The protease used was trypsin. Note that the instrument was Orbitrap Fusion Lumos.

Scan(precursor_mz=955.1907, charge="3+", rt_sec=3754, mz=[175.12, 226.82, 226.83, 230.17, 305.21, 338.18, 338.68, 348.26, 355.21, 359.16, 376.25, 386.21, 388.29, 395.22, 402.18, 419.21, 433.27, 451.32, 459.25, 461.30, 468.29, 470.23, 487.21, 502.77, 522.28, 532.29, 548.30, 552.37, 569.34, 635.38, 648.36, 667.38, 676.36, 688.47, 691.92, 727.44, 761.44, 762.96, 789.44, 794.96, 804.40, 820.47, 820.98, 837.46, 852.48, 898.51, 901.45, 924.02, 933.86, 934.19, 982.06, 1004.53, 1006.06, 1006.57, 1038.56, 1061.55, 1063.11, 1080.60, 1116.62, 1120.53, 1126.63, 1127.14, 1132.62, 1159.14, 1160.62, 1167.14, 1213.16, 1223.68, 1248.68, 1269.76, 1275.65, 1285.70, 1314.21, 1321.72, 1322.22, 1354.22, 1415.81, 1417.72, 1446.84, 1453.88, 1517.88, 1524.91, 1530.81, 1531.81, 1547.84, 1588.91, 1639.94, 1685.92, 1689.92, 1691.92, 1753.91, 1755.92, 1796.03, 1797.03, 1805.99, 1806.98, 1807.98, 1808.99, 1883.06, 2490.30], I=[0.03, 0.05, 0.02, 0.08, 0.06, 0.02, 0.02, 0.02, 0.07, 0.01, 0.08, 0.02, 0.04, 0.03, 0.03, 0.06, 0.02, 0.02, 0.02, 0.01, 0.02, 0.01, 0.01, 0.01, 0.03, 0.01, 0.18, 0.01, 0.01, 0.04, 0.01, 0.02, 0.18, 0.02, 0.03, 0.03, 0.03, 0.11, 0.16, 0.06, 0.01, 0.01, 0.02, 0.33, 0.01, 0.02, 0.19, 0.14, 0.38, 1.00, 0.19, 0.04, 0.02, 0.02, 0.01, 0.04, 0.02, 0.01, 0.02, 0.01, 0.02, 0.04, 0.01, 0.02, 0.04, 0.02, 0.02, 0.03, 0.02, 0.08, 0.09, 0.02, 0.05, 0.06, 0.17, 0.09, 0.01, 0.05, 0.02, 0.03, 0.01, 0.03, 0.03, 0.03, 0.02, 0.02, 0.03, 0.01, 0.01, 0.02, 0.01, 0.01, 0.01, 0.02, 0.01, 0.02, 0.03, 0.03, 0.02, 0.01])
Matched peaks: 175.12 y1+; 419.21 y3+; 532.29 y4+; 804.40 y7+; 901.45 y8+; 667.38 y9++; 1446.84 y10+; 1517.88 y11+; 1588.91 y12+; 794.96 y12++; 852.48 y13++; 376.25 b1+; 433.27 b2+; 548.30 b3+; 676.36 b4+; 789.44 b5+; 1004.53 b7+; 1061.55 b8+; 1160.62 b9+; 1275.65 b10+; 1417.72 b12+; 1530.81 b13+; 982.06 b14++; 355.21 y3-CH4SO+; 402.18 y3-NH3+; 468.29 y4-CH4SO+; 569.34 y5-CH4SO+; 837.46 y8-CH4SO+; 1269.76 y9-CH4SO+; 635.38 y9-CH4SO++; 1453.88 y11-CH4SO+; 1524.91 y12-CH4SO+; 762.96 y12-CH4SO++; 1639.94 y13-CH4SO+; 1685.92 y13-H2O+; 820.47 y13-CH4SO++; 1796.03 y15-CH4SO+; 1883.06 y16-CH4SO+; 348.26 a1+; 648.36 a4+; 761.44 a5+; 1132.62 a9+; 933.86 p-CH4SO+++; 359.16 SGVD internal; 688.47 AAIK[TMTpro] internal; 305.21 tag ion; 820.98 y13-CH4SO++ 13C; 934.19 p-CH4SO+++ 13C; 1531.81 b13+ 13C; 1797.03 y15-CH4SO+ 13C
Likeliest peptide: [TMTpro]-AGDQIQSGVDAAIK[TMTpro]PGNTLPM[Oxidation]R 99%
PTMs: a TMTpro tag on the N-terminus, a TMTpro tag on K14 and oxidation on M21
Calculated monoisotopic mass: 2862.5519 Da
Cleavages seen: 17 of 21
Neutral mass: 2862.550 Da